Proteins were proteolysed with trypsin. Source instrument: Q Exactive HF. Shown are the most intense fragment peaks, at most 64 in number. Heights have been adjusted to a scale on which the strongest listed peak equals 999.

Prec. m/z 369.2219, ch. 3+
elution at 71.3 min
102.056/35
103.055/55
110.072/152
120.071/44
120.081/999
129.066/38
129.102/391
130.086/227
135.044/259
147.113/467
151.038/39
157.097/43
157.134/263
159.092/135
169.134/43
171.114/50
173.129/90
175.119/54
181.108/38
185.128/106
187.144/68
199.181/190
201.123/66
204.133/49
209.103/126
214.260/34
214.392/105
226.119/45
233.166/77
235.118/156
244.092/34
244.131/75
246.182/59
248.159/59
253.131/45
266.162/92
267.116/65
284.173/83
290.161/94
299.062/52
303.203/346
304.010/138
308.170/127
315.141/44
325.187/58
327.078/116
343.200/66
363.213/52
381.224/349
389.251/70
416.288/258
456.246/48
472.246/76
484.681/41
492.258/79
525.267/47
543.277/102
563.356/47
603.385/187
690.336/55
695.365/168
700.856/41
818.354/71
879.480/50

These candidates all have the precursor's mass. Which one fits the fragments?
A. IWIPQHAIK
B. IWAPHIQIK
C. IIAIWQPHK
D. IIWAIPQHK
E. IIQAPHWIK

Candidate C. Ion matches (b and y): 1 for A, 1 for B, 5 for C, 3 for D and 2 for E.

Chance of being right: 99%
Assignments:
ion	m/z
y1	147.113
y1-H2O	129.102
y3	381.224
y1-NH3	130.086
a2	199.181
y5	695.365
Imm-H	110.072
Imm-W	159.092
y2-H2O	266.162
y2	284.173
y4-NH3	492.258
precursor-H2O+++	363.213
y7	879.480